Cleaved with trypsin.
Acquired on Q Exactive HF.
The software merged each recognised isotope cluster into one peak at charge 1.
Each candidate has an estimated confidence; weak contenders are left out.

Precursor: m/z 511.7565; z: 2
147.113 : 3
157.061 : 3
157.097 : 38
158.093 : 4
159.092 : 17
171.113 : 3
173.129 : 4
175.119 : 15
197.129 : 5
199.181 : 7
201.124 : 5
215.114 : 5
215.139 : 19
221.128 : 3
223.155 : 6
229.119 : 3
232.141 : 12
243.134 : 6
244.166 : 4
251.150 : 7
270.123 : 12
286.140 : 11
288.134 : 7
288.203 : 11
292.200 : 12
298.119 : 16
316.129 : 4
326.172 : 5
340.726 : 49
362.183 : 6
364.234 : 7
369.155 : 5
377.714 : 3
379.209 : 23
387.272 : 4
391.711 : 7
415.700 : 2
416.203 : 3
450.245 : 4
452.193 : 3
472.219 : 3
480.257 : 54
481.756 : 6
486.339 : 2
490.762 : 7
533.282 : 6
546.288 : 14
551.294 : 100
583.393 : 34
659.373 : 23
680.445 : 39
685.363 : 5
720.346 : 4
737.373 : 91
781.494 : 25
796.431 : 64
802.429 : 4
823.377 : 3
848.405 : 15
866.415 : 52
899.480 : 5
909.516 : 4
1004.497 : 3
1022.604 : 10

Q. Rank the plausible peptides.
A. GVEWATFGR
Assignment confidence: 99%

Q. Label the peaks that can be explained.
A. y5+ = 551.294, y6+ = 737.373, y4+ = 480.257, y7+ = 866.415, b2+ = 157.097, y3+ = 379.209, W immonium = 159.092, int. EW-H2O = 298.119, y1+ = 175.119, y2+ = 232.141, b3+ = 286.140, int. EW-CO = 288.134, y5-H2O+ = 533.282, y3-NH3+ = 362.183, int. VE-CO = 201.124, y2-NH3+ = 215.114, y6-NH3+ = 720.346, y1-NH3+ = 158.093, int. EW = 316.129, int. VE = 229.119, b4+ = 472.219